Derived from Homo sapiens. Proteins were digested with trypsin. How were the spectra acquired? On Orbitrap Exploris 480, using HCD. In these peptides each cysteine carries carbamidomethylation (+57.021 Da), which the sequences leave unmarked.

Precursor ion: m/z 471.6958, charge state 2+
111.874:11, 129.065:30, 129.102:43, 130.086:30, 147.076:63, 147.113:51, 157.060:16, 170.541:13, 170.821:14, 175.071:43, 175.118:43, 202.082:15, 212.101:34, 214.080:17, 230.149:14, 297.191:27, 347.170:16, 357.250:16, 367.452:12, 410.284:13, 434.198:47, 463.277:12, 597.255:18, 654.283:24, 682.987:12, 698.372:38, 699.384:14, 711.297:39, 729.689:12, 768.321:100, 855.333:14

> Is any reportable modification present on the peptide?
Modifications to report: none.

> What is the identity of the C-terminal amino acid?
Arginine, written R.

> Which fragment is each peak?
y1+	175.118
y3+	347.170
y4+	434.198
y5+	597.255
y6+	654.283
y7+	711.297
y8+	768.321
b2+	175.071
b2-H2O+	157.060
b3-H2O+	214.080
a2+	147.076
internal SGG	202.082

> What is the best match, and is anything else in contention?
SSGGGYSGDR, 99%